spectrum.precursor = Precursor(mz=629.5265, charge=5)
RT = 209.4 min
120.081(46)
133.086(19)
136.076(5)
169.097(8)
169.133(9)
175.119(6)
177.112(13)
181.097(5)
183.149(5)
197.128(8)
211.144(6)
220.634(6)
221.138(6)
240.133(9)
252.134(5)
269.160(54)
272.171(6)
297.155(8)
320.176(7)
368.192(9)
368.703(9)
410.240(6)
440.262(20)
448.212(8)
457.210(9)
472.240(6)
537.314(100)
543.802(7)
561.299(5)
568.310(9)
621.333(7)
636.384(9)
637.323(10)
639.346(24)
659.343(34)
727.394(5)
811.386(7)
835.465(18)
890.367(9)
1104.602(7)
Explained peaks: y1 175.119, y2 272.171, y4 440.262, y4++ 220.634, y5 537.314, y5++ 269.160, y6 636.384, b2 169.097, b3 240.133, b4 297.155, b5 410.240, b7 568.310, b8 639.346, b10 835.465, b13 1104.602, b8-H2O 621.333, int PV-CO 169.133, int PL-CO 183.149, int PV 197.128, int PL 211.144, int PAAGA 368.192, int PLMD 457.210, F immonium 120.081
Top candidate: PAAGLSAAPVPTAPAAGAPLMDFGNDFVPPAPR, 0.90
Mods: none | Error: +1.6 ppm | Bond coverage: 13 of 32 | Protein's organism: Homo sapiens | Neutral mass: 3142.596 Da | Stretches of unproven order: P1-A2, S6-A7, P9-V10, P11-A13, P14-F27, P30-A31

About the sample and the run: Sample from Homo sapiens. Sample conditions: material: colorectal tissue, microdissected cells (FFPE); clinical group: normal mucosa. Proteins were digested with trypsin. Precursor fragmentation: HCD.